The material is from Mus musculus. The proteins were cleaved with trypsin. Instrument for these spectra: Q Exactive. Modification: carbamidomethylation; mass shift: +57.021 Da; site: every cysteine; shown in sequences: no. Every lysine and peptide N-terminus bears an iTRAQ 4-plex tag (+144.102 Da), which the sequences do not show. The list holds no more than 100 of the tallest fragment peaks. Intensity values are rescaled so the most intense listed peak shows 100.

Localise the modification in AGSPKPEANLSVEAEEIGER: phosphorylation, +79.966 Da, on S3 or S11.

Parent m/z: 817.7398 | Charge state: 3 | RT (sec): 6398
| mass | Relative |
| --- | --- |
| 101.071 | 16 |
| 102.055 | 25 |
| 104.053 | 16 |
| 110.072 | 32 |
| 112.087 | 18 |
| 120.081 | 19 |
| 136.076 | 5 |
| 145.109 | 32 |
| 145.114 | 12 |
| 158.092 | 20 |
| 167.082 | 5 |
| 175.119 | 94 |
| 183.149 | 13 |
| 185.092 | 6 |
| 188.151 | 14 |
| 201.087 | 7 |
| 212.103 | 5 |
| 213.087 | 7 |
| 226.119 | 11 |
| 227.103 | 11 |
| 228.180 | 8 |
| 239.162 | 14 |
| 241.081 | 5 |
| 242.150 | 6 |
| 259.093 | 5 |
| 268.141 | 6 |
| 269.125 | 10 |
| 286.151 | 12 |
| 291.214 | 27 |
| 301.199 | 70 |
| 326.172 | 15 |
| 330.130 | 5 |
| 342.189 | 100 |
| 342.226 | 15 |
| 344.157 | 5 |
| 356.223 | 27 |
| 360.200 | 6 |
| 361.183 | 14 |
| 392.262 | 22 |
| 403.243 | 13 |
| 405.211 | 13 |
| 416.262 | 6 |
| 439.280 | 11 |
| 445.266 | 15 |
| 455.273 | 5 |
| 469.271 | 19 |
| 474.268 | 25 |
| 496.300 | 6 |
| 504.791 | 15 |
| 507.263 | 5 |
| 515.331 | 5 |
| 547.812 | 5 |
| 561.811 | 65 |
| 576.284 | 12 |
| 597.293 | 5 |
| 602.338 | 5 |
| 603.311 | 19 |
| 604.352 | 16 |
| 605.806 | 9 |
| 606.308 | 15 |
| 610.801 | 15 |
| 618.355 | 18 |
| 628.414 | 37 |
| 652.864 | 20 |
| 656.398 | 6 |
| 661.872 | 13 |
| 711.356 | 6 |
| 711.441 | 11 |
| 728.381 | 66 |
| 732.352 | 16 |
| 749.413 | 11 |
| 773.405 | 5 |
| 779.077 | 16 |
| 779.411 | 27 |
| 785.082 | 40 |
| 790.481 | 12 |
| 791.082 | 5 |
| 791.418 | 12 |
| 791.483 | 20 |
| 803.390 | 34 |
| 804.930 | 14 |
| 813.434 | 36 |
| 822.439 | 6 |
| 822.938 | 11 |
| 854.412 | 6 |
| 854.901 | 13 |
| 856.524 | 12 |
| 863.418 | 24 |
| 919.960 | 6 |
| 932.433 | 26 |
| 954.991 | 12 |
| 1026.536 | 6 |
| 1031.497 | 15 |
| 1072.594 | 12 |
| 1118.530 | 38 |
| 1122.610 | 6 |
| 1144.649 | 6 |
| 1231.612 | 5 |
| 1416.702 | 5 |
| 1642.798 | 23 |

What is seen for b5²⁺ at 405.211, b9²⁺ at 610.801 and y15 at 1642.798 fits S3 and does not fit S11. Site: S3. Peptide: AGS[+79.9663]PKPEANLSVEAEEIGER.

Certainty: confident, 99%
Fragment matches: 175.119 -> y1, 361.183 -> y3, 474.268 -> y4, 603.311 -> y5, 732.352 -> y6, 803.390 -> y7, 932.433 -> y8, 1031.497 -> y9, 1118.530 -> y10, 1231.612 -> y11, 1416.702 -> y13, 1642.798 -> y15, 405.211 -> b5²⁺, 610.801 -> b9²⁺, 158.092 -> y1-NH3, 286.151 -> y2-H2O, 344.157 -> y3-NH3, 342.189 -> b3-H3PO4, 711.441 -> b5-H3PO4, 356.223 -> b5-H3PO4²⁺, 469.271 -> b7-H3PO4²⁺, 504.791 -> b8-H3PO4²⁺, 1122.610 -> b9-H3PO4, 561.811 -> b9-H3PO4²⁺, 618.355 -> b10-H3PO4²⁺, 661.872 -> b11-H3PO4²⁺, 188.151 -> a1, 785.082 -> prec-H3PO4³⁺, 201.087 -> int. EA, 227.103 -> int. PE, 241.081 -> int. EE-H2O, 259.093 -> int. EE, 330.130 -> int. EAE, 102.055 -> imm(E), 112.087 -> imm(R-NH3), 145.109 -> intact tag